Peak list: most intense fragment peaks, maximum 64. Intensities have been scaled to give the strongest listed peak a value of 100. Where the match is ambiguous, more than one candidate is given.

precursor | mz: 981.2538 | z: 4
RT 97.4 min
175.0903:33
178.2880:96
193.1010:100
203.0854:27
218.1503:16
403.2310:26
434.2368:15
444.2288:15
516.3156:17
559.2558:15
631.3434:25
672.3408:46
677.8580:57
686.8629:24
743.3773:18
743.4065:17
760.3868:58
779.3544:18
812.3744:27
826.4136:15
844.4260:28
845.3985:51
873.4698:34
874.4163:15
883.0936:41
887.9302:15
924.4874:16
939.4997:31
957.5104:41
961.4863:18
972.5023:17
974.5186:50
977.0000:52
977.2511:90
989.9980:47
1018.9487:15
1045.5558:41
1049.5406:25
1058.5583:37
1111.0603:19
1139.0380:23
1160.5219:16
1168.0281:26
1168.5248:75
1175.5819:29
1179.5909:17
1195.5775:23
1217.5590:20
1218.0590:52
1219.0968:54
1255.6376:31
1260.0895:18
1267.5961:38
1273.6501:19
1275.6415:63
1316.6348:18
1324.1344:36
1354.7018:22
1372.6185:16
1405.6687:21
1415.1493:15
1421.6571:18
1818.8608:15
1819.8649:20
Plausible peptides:
  M(+15.99)LTEANLNSLRLLNEM(+15.99)AQQRGQSMAQMALSWLLK - 40%
  M(+15.99)LTEANLNSLRLLNEMAQQRGQSM(+15.99)AQMALSWLLK - 10%
  M(+15.99)LTEANLNSLRLLNEMAQQRGQSMAQM(+15.99)ALSWLLK - 10%
Fragment assignments under the best match:
175.0903:33 unknown
178.2880:96 unknown
193.1010:100 unknown
203.0854:27 unknown
218.1503:16 unknown
403.2310:26 unknown
434.2368:15 unknown
444.2288:15 unknown
516.3156:17 unknown
559.2558:15 unknown
631.3434:25 unknown
672.3408:46 unknown
677.8580:57 b12-H2O^2
686.8629:24 b12^2
743.3773:18 unknown
743.4065:17 b13^2
760.3868:58 unknown
779.3544:18 unknown
812.3744:27 unknown
826.4136:15 unknown
844.4260:28 unknown
845.3985:51 unknown
873.4698:34 unknown
874.4163:15 unknown
883.0936:41 unknown
887.9302:15 unknown
924.4874:16 y16^2
939.4997:31 unknown
957.5104:41 unknown
961.4863:18 unknown
972.5023:17 unknown
974.5186:50 unknown
977.0000:52 precursor-NH3^4
977.2511:90 precursor-NH3^4 13C
989.9980:47 unknown
1018.9487:15 unknown
1045.5558:41 unknown
1049.5406:25 unknown
1058.5583:37 unknown
1111.0603:19 unknown
1139.0380:23 unknown
1160.5219:16 unknown
1168.0281:26 unknown
1168.5248:75 unknown
1175.5819:29 unknown
1179.5909:17 unknown
1195.5775:23 unknown
1217.5590:20 unknown
1218.0590:52 unknown
1219.0968:54 y21^2
1255.6376:31 unknown
1260.0895:18 unknown
1267.5961:38 unknown
1273.6501:19 unknown
1275.6415:63 y22^2
1316.6348:18 unknown
1324.1344:36 unknown
1354.7018:22 b12-H2O
1372.6185:16 unknown
1405.6687:21 unknown
1415.1493:15 unknown
1421.6571:18 unknown
1818.8608:15 unknown
1819.8649:20 unknown

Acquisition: The sample was sourced from Escherichia coli. Conditions of this sample: fraction: peptide SEC fraction 5. Proteolysis: trypsin. The mass spectrometer used was Orbitrap Fusion Lumos, with HCD as the fragmentation method.